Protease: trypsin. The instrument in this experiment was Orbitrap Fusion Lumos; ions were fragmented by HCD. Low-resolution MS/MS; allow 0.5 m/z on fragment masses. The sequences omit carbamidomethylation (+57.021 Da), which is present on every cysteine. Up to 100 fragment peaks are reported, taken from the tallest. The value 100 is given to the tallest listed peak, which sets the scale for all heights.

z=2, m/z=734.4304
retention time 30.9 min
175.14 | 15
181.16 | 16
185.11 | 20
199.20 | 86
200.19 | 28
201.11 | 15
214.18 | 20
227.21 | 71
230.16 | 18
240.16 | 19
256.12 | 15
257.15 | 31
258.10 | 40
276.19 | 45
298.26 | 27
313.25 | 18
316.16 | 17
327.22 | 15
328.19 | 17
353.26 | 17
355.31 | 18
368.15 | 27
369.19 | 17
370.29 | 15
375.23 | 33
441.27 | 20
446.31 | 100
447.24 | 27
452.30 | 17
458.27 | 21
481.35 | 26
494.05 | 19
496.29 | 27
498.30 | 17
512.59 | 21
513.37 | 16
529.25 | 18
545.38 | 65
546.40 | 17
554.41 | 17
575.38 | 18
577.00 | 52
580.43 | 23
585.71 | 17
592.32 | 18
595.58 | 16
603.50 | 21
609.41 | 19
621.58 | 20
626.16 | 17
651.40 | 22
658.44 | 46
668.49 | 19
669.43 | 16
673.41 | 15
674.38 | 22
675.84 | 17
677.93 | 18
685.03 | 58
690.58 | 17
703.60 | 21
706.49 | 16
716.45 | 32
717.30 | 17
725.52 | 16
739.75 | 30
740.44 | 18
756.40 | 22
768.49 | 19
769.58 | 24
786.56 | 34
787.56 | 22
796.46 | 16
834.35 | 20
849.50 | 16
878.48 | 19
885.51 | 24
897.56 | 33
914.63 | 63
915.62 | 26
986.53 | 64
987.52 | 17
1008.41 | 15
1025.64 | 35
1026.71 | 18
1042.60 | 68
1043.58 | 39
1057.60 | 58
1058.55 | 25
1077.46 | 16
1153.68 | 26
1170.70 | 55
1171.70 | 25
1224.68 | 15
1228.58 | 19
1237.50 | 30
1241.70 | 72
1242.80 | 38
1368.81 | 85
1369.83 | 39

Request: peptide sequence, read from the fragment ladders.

The 2+ precursor at m/z 734.4304 corresponds to a neutral mass of 1466.846 Da.

In the y series, reading runs from the C-terminus and begins at water plus a proton (19.018):
y2 276.19: +257.17 = a gap consistent with A + W, or C(+57.02) + P, or E + K/Q, or R + T
y3 375.23: +99.04 = V
y4 446.31: +71.08 = A
y5 545.38: +99.07 = V
y6 658.44: +113.06 = L/I
y7 786.56: +128.12 = K/Q
y8 914.63: +128.07 = K/Q
y9 1042.60: +127.97 = K/Q
y10 1170.70: +128.10 = K/Q
y11 1241.70: +71.00 = A
Step from the last y ion to MH+: 226.15 = a gap consistent with E + P, or L/I + L/I

From a start of one proton (1.007), the b ions read from the N-terminal end:
b2 227.21: +226.20 = a gap consistent with E + P, or L/I + L/I
b3 298.26: +71.05 = A
b5 554.41: +256.15 = a gap consistent with K/Q + K/Q

Sequence with mass gaps: <226.20>A(K/Q)(K/Q)(K/Q)(K/Q)LVAV<257.17>. L = Leu or Ile.

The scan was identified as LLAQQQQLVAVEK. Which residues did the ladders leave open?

The gap of 226.20 is LL, calculated 226.168.
The gap of 257.17 is EK, calculated 257.138.
Calculated mass 1466.846 Da; observed 1466.846 Da.

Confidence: 99%
Assignments: a2 (199.20), b2 (227.21), y2 (276.19), b3 (298.26), y3 (375.23), y4 (446.31), y4 iso1 (447.24), y5 (545.38), y5 iso1 (546.40), b5 (554.41), y11++ (621.58), y6 (658.44), y12++ (677.93), precursor-H2O++ (725.52), y7-H2O (768.49), y7 (786.56), y7 iso1 (787.56), y8 (914.63), y8 iso1 (915.62), y9 (1042.60), y9 iso1 (1043.58), y10-NH3 (1153.68), y10 (1170.70), y10 iso1 (1171.70), y11-NH3 (1224.68), y11 (1241.70), y11 iso1 (1242.80)